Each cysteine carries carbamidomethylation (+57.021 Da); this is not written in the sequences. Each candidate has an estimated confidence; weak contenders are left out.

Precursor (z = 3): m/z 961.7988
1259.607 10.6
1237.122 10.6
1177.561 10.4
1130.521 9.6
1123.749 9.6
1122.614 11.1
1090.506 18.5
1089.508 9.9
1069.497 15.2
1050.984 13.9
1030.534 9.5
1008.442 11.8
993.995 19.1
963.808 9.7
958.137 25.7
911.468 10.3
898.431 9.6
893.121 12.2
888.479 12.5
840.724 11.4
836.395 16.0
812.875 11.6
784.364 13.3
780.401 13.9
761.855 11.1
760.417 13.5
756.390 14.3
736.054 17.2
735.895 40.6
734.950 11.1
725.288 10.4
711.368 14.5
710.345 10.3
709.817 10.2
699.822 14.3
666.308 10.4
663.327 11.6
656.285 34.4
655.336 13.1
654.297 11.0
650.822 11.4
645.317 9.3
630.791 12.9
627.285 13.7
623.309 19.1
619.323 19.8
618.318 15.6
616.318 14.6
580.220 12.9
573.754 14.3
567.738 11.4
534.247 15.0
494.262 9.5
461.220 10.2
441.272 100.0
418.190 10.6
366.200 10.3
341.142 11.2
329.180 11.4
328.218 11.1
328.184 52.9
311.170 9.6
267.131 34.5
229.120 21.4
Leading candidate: DLVIPGWEWSYQCQPQITSTQVTF
Reliability: strong
PTMs: only the fixed ones
Elemental formula: C132H191N31O40S
Bonds covered: 6 of 23
Measured neutral mass: 2882.375 Da
Stretches of unproven order: D1-L2, P5-T20, T23-F24
Ions assigned:
mz,ion
267.131,y2 +TF
366.200,y3 +V
494.262,y4 +Q
229.120,b2 +DL
328.184,b3 +V
441.272,b4 +I
311.170,internal-TQV-H2O
329.180,internal-TQV
418.190,internal-TSTQ
580.220,internal-YQCQ
656.285,internal-PGWEW

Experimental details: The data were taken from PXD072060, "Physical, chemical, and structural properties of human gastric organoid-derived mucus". Species listed for the study: Homo sapiens and Sus scrofa domesticus. Proteins were proteolysed with trypsin. Analysis was carried out on Bruker Daltonics timsTOF series.